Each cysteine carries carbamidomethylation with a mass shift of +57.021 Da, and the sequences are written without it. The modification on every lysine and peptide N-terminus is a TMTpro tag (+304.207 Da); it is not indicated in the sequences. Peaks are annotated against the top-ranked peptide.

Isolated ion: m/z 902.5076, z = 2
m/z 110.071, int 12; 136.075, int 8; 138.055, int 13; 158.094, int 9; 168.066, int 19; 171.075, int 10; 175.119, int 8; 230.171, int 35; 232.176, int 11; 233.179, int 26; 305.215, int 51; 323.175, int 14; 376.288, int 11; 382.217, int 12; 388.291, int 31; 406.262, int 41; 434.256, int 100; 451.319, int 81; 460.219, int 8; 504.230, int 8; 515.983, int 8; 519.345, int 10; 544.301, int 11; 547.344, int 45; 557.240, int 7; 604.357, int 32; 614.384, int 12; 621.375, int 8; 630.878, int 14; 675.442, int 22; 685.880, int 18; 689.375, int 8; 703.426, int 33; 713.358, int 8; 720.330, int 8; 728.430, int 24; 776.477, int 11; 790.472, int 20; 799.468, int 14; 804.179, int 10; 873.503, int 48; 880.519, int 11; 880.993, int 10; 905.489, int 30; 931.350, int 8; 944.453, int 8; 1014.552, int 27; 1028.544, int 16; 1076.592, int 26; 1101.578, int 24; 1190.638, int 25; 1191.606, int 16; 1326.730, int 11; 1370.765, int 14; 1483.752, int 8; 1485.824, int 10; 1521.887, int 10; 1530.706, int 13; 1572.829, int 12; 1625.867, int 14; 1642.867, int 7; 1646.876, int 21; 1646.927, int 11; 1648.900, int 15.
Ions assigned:
- y1, 451.319
- y2, 614.384
- y3, 728.430
- y4, 799.468
- y6, 1014.552
- y7, 1101.578
- y10, 1370.765
- y10++, 685.880
- b1, 434.256
- b2, 547.344
- b3, 604.357
- b4, 703.426
- b5, 790.472
- b8, 1076.592
- b9, 1190.638
- b6-H2O, 873.503
- a1, 406.262
- a2, 519.345
- imm Y, 136.075
- intact tag, 305.215
Potential peptides:
  ELGVSTNANYK | 0.99
Elemental formula: C67[13C]14H132N16[15N]4O25
Precursor mass error: -0.9 ppm
Matched intensity: 53%
Bonds covered: 9 of 10
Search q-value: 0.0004
Protein match: Ubiquitin-like domain-containing CTD phosphatase 1 (UBLCP1, Q8WVY7)
Position in protein: 196-206
Taxon: Homo sapiens
Order not shown by the fragments: T6-N7

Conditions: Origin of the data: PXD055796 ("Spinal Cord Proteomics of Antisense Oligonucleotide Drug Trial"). The sample derives from Homo sapiens. Conditions of this sample: run type: fraction series; material: spinal cord tissue; extract: high-pH reversed-phase peptide fraction; fraction: 86. Protein digestion was performed with trypsin. The fragmentation method was HCD, and the measurements were made on Orbitrap Astral.